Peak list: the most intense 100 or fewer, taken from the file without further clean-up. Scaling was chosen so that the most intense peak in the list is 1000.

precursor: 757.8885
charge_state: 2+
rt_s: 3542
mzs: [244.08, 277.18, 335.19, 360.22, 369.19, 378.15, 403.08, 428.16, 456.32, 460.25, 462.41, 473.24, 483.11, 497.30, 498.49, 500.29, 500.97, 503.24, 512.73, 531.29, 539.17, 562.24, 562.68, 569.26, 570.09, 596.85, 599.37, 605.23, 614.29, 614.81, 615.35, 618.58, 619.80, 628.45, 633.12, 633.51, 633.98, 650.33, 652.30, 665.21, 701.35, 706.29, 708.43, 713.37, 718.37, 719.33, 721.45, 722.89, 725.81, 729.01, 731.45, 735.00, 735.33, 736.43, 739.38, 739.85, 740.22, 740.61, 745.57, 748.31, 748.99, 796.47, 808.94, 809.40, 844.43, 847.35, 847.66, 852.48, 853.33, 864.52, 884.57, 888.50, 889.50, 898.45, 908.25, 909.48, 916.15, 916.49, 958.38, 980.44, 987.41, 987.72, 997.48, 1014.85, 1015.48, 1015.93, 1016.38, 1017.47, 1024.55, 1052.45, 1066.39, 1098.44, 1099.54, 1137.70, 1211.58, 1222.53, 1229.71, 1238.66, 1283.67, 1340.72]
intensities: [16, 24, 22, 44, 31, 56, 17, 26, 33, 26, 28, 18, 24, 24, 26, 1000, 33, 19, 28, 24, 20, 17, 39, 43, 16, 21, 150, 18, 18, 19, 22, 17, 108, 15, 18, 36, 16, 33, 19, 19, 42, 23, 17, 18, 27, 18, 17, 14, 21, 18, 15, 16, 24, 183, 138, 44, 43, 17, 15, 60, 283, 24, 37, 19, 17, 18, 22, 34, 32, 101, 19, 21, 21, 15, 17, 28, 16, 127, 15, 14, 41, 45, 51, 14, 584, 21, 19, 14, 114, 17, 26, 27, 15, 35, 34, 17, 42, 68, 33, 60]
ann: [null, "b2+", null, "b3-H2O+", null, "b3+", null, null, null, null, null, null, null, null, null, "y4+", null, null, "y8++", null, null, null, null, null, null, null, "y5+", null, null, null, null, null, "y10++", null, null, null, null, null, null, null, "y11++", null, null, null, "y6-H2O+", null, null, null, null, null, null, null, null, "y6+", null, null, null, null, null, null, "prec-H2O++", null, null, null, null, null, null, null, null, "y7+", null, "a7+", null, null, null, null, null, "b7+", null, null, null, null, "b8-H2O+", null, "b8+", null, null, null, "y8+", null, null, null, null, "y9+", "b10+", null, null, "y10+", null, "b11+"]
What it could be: {"LYTLC[Carbamidomethyl]QHVPVER": "high"}
PTMs: carbamidomethylation on C5
Theoretical neutral mass: 1513.7711 Da
Taxon: Prymnesium parvum
Observed mass: 1513.762 Da
Order not fixed by the main ion series: P9-V10

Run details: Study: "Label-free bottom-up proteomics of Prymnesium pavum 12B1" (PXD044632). The biological source of the sample is Prymnesium parvum. Conditions of this sample: strain: 12B1; material: lyophilized cell pellet; extract: tryptic peptides (urea/SDS lysate). The proteins were cleaved with trypsin. Data were collected with CID fragmentation on Orbitrap Fusion. Expect fragment mass errors of up to 0.5 m/z.